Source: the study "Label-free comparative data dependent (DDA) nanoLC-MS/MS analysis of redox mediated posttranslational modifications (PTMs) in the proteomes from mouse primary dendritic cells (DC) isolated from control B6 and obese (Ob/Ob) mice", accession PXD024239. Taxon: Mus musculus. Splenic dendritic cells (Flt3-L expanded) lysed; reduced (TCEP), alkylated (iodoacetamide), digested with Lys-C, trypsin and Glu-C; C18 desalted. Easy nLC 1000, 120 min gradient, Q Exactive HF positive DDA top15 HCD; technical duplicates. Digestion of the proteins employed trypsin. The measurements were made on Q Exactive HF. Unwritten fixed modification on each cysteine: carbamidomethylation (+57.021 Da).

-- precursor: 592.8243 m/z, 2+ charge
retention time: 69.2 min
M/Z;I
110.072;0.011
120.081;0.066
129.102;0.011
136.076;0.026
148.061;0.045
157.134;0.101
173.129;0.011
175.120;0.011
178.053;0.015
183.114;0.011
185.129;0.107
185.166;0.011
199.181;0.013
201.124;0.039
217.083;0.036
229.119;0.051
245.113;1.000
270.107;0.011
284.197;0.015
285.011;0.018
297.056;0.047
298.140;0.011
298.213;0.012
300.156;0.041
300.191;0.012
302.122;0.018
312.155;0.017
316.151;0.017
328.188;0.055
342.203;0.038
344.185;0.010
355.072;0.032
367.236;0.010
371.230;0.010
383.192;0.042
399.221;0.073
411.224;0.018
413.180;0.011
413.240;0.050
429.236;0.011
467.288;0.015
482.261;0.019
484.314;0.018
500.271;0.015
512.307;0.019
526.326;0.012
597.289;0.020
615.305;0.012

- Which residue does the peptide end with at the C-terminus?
  Residue: glutamate (E).

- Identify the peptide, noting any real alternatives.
  ALVDILSEVPE
ID confidence: 99%
Other possibilities: none

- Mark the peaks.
  y1 = 148.061, y2 = 245.113, y3 = 344.185, b2 = 185.129, b3 = 284.197, b4 = 399.221, b5 = 512.307, a2 = 157.134, a4 = 371.230, a5 = 484.314, LS-28 internal = 173.129, LS-18 internal = 183.114, LS internal = 201.124, SE internal = 217.083, DI internal = 229.119, SEV-18 internal = 298.140, SEV internal = 316.151, LVD internal = 328.188, DIL internal = 342.203, DILS internal = 429.236